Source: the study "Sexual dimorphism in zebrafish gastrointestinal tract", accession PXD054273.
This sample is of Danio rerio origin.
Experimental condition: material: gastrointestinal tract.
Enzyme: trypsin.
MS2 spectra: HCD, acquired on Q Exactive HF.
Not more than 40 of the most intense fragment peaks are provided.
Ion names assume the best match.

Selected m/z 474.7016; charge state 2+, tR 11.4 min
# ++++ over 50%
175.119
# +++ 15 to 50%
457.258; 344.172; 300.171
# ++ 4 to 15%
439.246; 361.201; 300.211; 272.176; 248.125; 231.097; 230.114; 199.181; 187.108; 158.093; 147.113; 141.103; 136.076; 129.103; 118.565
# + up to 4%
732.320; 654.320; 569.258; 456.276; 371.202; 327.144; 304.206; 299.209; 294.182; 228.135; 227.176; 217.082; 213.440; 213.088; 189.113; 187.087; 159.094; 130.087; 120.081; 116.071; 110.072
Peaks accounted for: 147.11 y1 +K | 569.26 y5 | 732.32 y6 +Y | 217.08 b2 +TD | 129.10 y1-H2O | 130.09 y1-NH3 | 136.08 Imm-Y
First choice: TDYGYSDK 90%
PTMs: none | Molecular formula: C41H57N9O17 | Calculated mass: 947.3872 Da | Backbone bonds with an ion: 3 of 7 | Organism: Danio rerio | Order not shown by the fragments: T1-D2, G4-D7